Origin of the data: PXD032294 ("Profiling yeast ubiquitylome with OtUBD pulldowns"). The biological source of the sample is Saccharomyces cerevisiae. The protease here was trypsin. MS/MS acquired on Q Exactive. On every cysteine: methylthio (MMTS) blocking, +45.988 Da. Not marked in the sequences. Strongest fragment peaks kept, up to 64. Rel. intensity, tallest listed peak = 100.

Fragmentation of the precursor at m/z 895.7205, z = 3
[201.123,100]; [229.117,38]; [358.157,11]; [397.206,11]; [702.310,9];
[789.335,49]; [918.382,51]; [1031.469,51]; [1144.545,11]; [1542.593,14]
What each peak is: [(397.206, "y3"), (702.310, "y6"), (789.335, "y7"), (918.382, "y8"), (1031.469, "y9"), (1144.545, "y10"), (229.117, "b2"), (358.157, "b3"), (201.123, "a2")]
Candidate: DLEEDQDGHTSQADILESSMSYSK
Probability: 90%
Mods: none
Error: +0.0 ppm
Bonds covered: 8 of 23
Source protein: Probable serine/threonine-protein kinase HSL1 (HSL1, P34244)
Organism: Saccharomyces cerevisiae